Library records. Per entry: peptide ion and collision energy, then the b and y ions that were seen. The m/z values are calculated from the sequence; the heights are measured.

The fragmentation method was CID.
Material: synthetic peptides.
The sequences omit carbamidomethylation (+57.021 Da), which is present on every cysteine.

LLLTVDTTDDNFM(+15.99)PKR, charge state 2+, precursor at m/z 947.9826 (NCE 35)
400.267; 30.8 = y3+
441.307; 15.4 = b4+
547.302; 15.4 = y4+
620.785; 15.4 = y10++
655.403; 30.8 = b6+
678.298; 7.7 = y11++
694.370; 15.4 = y5+
727.833; 15.4 = y12++
756.450; 15.4 = b7+
778.357; 61.5 = y13++
808.413; 100.0 = y6+
834.898; 92.3 = y14++
857.498; 15.4 = b8+
860.927; 15.4 = b15++
891.441; 15.4 = y15++
923.440; 92.3 = y7+
972.525; 23.1 = b9+
1038.467; 30.8 = y8+
1087.552; 30.8 = b10+
1139.515; 30.8 = y9+
1240.563; 69.2 = y10+
1355.590; 84.6 = y11+
1454.658; 30.8 = y12+
1495.698; 15.4 = b13+
1555.706; 23.1 = y13+
1720.846; 7.7 = b15+

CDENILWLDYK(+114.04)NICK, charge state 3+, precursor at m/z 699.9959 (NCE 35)
276.065; 13.0 = b2+
307.143; 19.0 = y2+
388.708; 6.0 = y5++
405.107; 9.0 = b3+
420.228; 11.0 = y3+
470.239; 39.0 = y6++
519.150; 14.0 = b4+
527.753; 35.0 = y7++
534.270; 39.0 = y4+
584.295; 37.0 = y8++
632.234; 33.0 = b5+
677.335; 100.0 = y9++
733.877; 44.0 = y10++
745.319; 34.0 = b6+
776.408; 33.0 = y5+
782.859; 7.0 = b11++
790.419; 24.0 = y11++
839.880; 8.0 = b12++
847.440; 27.0 = y12++
896.422; 7.0 = b13++
911.961; 53.0 = y13++
931.398; 32.0 = b7+
939.472; 24.0 = y6+
969.475; 14.0 = y14++
976.438; 6.0 = b14++
1044.482; 8.0 = b8+
1054.499; 53.0 = y7+
1159.509; 9.0 = b9+
1167.583; 18.0 = y8+
1322.572; 2.0 = b10+
1353.662; 7.0 = y9+

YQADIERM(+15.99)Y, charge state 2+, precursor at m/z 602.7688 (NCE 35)
292.129; 42.0 = b2+
329.117; 4.0 = y2+
363.166; 11.0 = b3+
364.176; 1.0 = y5++
421.689; 2.0 = y6++
478.193; 8.0 = b4+
485.218; 15.0 = y3+
512.232; 23.0 = b8++
521.237; 6.0 = y8++
591.277; 6.0 = b5+
614.260; 23.0 = y4+
720.320; 5.0 = b6+
727.344; 15.0 = y5+
842.371; 25.0 = y6+
876.421; 7.0 = b7+
913.408; 100.0 = y7+
1023.456; 1.0 = b8+
1041.467; 1.0 = y8+

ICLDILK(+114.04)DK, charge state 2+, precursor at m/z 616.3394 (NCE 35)
262.140; 9.0 = y2+
274.122; 36.0 = b2+
365.727; 1.0 = y5++
387.206; 9.0 = b3+
423.240; 4.0 = y6++
479.782; 2.0 = y7++
485.773; 5.0 = b7++
502.233; 29.0 = b4+
504.278; 30.0 = y3+
543.287; 2.0 = b8++
559.797; 54.0 = y8++
728.401; 14.0 = b6+
730.446; 24.0 = y5+
845.473; 48.0 = y6+
958.557; 100.0 = y7+
970.539; 11.0 = b7+
1085.566; 6.0 = b8+
1118.587; 6.0 = y8+

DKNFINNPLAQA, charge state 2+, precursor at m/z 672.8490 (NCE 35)
218.114; 8.0 = y2+
244.129; 2.0 = b2+
289.151; 8.0 = y3+
358.172; 3.0 = b3+
499.287; 45.0 = y5+
505.241; 11.0 = b4+
528.777; 4.0 = b9++
564.296; 11.0 = b10++
613.330; 27.0 = y6+
615.336; 3.0 = y11++
618.325; 48.0 = b5+
628.325; 100.0 = b11++
727.373; 38.0 = y7+
732.367; 21.0 = b6+
840.457; 13.0 = y8+
846.410; 23.0 = b7+
943.463; 1.0 = b8+
987.526; 5.0 = y9+
1056.547; 33.0 = b9+
1101.569; 6.0 = y10+
1127.584; 50.0 = b10+

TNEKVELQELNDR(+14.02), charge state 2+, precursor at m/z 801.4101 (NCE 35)
304.162; 1.0 = y2+
345.140; 9.0 = b3+
418.204; 7.0 = y3+
473.235; 7.0 = b4+
531.289; 14.0 = y4+
572.304; 30.0 = b5+
629.344; 26.0 = y10++
660.331; 21.0 = y5+
693.865; 15.0 = y11++
701.346; 14.0 = b6+
750.886; 4.0 = y12++
788.390; 30.0 = y6+
814.430; 7.0 = b7+
901.474; 40.0 = y7+
942.489; 6.0 = b8+
1030.516; 100.0 = y8+
1071.532; 5.0 = b9+
1129.585; 66.0 = y9+
1184.616; 5.0 = b10+
1257.680; 7.0 = y10+
1298.659; 2.0 = b11+
1386.722; 3.0 = y11+
1413.686; 11.0 = b12+

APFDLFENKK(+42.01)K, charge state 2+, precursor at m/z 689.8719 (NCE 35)
316.166; 5.0 = b3+
317.218; 23.0 = y2+
418.237; 2.0 = y6++
431.193; 35.0 = b4+
445.313; 12.0 = y3+
474.779; 13.0 = y7++
532.293; 21.0 = y8++
544.277; 16.0 = b5+
559.356; 33.0 = y4+
605.827; 45.0 = y9++
616.819; 10.0 = b10++
654.353; 100.0 = y10++
691.345; 1.0 = b6+
820.388; 15.0 = b7+
835.467; 80.0 = y6+
934.430; 5.0 = b8+
948.551; 57.0 = y7+
1062.526; 15.0 = b9+
1063.578; 44.0 = y8+
1210.647; 30.0 = y9+
1232.631; 22.0 = b10+

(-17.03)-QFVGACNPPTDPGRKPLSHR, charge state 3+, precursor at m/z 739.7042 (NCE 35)
358.176; 5.0 = b3+
415.198; 12.0 = b4+
486.235; 12.0 = b5+
524.312; 100.0 = y9++
581.826; 2.0 = y10++
609.347; 7.0 = y5+
646.265; 2.0 = b6+
680.876; 9.0 = y12++
729.402; 40.0 = y13++
760.308; 2.0 = b7+
786.424; 21.0 = y14++
857.361; 4.0 = b8+
866.439; 20.0 = y15++
893.543; 2.0 = y7+
901.958; 4.0 = y16++
930.468; 11.0 = y17++
1021.997; 2.0 = b19++
1047.617; 6.0 = y9+
1170.488; 2.0 = b11+

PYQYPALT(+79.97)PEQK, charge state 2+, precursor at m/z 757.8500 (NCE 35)
261.123; 6.0 = b2+
275.171; 3.0 = y2+
389.182; 35.0 = b3+
398.186; 1.0 = y6++
404.214; 1.0 = y3+
482.231; 3.0 = y8++
501.267; 32.0 = y4+
552.245; 36.0 = b4+
563.763; 1.0 = y9++
627.792; 4.0 = y10++
649.298; 5.0 = b5+
682.281; 15.0 = y5+
709.324; 100.0 = y11++
720.335; 4.0 = b6+
795.365; 3.0 = y6+
833.419; 16.0 = b7+
866.402; 12.0 = y7+
963.455; 75.0 = y8+
1014.433; 2.0 = b8+
1126.518; 19.0 = y9+
1240.529; 2.0 = b10+
1368.587; 1.0 = b11+

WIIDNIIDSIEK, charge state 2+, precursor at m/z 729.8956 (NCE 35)
276.155; 3.0 = y2+
300.171; 26.0 = b2+
389.239; 2.0 = y3+
413.255; 5.0 = b3+
476.271; 13.0 = y4+
528.282; 6.0 = b4+
580.314; 2.0 = y10++
591.298; 23.0 = y5+
642.325; 5.0 = b5+
704.383; 41.0 = y6+
755.409; 10.0 = b6+
817.467; 11.0 = y7+
868.493; 4.0 = b7+
931.509; 18.0 = y8+
983.520; 7.0 = b8+
1046.536; 43.0 = y9+
1070.552; 1.0 = b9+
1159.620; 100.0 = y10+
1183.636; 2.0 = b10+
1272.705; 4.0 = y11+
1312.678; 3.0 = b11+

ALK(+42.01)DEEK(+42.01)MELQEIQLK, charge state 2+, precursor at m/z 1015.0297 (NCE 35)
355.234; 11.0 = b3+
388.255; 36.0 = y3+
470.261; 6.0 = b4+
500.787; 2.0 = y8++
501.340; 23.0 = y4+
515.250; 2.0 = b8++
566.308; 1.0 = y9++
579.771; 5.0 = b9++
599.304; 15.0 = b5+
630.382; 48.0 = y5+
636.313; 2.0 = b10++
651.360; 2.0 = y10++
700.342; 3.0 = b11++
715.882; 5.0 = y11++
728.346; 24.0 = b6+
758.441; 67.0 = y6+
764.864; 18.0 = b12++
821.406; 8.0 = b13++
837.916; 2.0 = y13++
871.525; 59.0 = y7+
885.435; 8.0 = b14++
898.452; 51.0 = b7+
922.969; 27.0 = y14++
941.977; 29.0 = b15++
979.511; 19.0 = y15++
1000.567; 100.0 = y8+
1029.492; 28.0 = b8+
1131.608; 79.0 = y9+
1158.535; 38.0 = b9+
1271.619; 73.0 = b10+
1301.713; 50.0 = y10+
1399.677; 47.0 = b11+
1430.756; 27.0 = y11+
1528.720; 40.0 = b12+
1559.799; 15.0 = y12+
1641.804; 62.0 = b13+
1674.825; 32.0 = y13+
1769.863; 28.0 = b14+
1882.947; 12.0 = b15+